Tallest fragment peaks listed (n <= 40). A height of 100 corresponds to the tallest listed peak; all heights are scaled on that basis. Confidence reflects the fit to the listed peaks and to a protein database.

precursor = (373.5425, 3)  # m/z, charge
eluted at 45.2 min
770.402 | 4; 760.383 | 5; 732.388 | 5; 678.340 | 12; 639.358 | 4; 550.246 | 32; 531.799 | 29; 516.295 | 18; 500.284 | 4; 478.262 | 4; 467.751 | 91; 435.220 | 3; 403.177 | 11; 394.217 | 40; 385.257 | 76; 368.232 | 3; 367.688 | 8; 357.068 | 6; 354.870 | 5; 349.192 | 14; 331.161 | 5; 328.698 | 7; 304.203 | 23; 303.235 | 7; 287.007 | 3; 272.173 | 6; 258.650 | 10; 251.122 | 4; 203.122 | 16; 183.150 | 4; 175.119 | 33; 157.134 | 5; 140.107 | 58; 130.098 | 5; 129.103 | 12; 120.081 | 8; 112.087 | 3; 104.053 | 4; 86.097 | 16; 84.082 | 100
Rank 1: K[Propionyl]FMRDPIR 90%
Modifications: propionylation on K1
Intensity explained: 54%
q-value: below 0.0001
Neutral mass: 1117.606 Da
Stretches of unproven order: P6-I7
Peak annotations: 467.751 y(7) 2+ | 385.257 y(3) | 394.217 y(6) 2+ | 175.119 y(1) | 550.246 internal FMRD | 304.203 a(2) | 86.097 imm L/I | 403.177 internal MRD | 120.081 imm F | 367.688 b(5) 2+ | 328.698 y(5) 2+ | 157.134 a(1) | 639.358 y(5)-NH3 | 104.053 imm M | 500.284 y(4) | 770.402 y(6)-NH3 | 112.087 imm R-NH3 | 435.220 internal FMR | 368.232 y(3)-NH3

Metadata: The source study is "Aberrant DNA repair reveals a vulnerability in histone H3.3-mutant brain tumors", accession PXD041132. Species: Homo sapiens. Sample conditions: strain: U2OS; material: cells (histone gel bands from total extract). The digestion used trypsin. Mass spectrometer Q Exactive HF, fragmentation HCD.